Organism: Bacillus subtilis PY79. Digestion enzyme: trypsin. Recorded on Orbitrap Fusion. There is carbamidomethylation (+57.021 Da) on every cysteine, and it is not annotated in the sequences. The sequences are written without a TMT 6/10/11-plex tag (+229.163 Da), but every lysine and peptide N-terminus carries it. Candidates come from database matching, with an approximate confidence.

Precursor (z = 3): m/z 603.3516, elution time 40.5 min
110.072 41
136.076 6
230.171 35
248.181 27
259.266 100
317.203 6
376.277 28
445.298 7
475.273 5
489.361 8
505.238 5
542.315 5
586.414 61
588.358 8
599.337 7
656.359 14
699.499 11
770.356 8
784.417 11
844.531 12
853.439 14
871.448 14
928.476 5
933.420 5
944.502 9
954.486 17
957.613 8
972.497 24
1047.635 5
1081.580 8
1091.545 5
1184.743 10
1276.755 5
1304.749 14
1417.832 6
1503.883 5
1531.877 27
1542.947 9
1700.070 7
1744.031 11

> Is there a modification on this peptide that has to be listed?
No, there is none to report.

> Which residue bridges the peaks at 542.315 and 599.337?
The gap comes to 57.022. The residue that fits is glycine (G), residue mass 57.021.

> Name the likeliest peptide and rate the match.
SPAGGGQSTHLPLK [99%]

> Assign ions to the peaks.
110.072 imm H, 230.171 whole tag, 317.203 b1, 376.277 y1, 489.361 y2, 542.315 b4, 586.414 y3, 599.337 b5, 656.359 b6, 699.499 y4, 784.417 b7, 853.439 b8-H2O, 871.448 b8, 944.502 a9, 954.486 b9-H2O, 972.497 b9, 1091.545 b10-H2O

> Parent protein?
Protein translocase subunit SecY (secY, P16336), residues 252 to 265.